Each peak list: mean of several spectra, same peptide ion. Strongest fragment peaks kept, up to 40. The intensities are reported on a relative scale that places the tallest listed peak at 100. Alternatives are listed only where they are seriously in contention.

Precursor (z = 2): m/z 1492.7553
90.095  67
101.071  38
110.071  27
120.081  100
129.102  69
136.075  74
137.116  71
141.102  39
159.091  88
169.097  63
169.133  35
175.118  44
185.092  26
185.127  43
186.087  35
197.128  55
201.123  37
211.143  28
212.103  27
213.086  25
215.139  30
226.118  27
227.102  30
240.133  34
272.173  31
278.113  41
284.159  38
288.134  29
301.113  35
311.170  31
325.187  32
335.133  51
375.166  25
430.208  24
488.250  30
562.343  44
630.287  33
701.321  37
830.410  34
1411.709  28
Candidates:
* ISTWLELMKADGIN(+0.98)PEELLGNSSAAAPR (weak)
Fragment annotation:
ion	m/z
y1	175.12
y2	272.17
y9	830.41
y14	1411.71
b2	201.12
b4	488.25
b3-H2O	284.16
imm(W)	159.09

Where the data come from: The sample originates from Escherichia coli. The data were collected using HCD fragmentation.